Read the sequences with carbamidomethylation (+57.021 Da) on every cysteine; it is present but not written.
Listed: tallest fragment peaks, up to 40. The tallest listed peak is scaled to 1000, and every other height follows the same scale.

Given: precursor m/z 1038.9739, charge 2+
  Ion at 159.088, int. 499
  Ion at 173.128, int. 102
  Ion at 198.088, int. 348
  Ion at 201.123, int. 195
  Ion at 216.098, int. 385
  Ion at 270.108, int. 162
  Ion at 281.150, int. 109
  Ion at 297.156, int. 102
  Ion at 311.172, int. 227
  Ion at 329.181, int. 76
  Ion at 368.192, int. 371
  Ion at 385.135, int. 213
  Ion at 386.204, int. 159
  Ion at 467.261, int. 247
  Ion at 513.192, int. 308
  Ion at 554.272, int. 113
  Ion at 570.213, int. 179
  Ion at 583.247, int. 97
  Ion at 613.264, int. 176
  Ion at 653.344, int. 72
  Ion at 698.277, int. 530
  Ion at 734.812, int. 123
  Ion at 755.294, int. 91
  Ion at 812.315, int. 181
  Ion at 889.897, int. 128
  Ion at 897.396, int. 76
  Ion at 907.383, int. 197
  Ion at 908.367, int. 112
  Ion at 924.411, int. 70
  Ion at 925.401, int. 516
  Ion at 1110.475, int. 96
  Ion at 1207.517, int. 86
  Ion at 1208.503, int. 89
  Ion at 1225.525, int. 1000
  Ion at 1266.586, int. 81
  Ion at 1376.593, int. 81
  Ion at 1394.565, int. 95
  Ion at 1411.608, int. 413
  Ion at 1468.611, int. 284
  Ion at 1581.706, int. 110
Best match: DPGDQGQGGINWWGLNTVY
ID confidence: very strong, 99%
Elemental formula: C93H129N25O30; Theoretical neutral mass: 2075.9337 Da; Mass error: -0.2 ppm; Share of listed intensity explained: 74%; Protein: Uncharacterized protein (SMACR_08662, A0A8S8ZLD6); Neutral mass: 2075.933 Da; Residues the ladder does not order: D1-G3, N11-W12, N16-T17, V18-Y19
Explained peaks: 1225.525 b12, 698.277 b7, 925.401 b10, 1411.608 b13, 216.098 int NT, 198.088 int NT-H2O, 513.192 b5, 1468.611 b14, 311.172 int LNT-H2O, 385.135 b4, 907.383 b10-H2O, 201.123 int TV, 812.315 b9, 570.213 b6, 270.108 b3, 386.204 int GLNT, 908.367 b10-NH3, 1581.706 b15, 281.150 y2, 173.128 int TV-CO, 583.247 int PGDQGQ, 1394.565 b13-NH3, 755.294 b8, 1208.503 b12-NH3, 1207.517 b12-H2O, 329.181 int LNT

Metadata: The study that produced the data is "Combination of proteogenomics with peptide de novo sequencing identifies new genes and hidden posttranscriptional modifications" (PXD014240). The sample material stems from Sordaria macrospora. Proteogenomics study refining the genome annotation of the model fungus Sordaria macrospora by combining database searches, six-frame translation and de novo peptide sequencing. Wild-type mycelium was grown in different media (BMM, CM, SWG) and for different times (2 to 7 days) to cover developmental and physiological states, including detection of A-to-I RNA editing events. Sample details: strain: R19027 (wild type); genotype: wild type; genome: PRJNA391581; material: mycelium; time: 7 days; medium: BMM liquid medium; method: trypsin digestion, pH 8. Enzymatic digestion was performed using trypsin.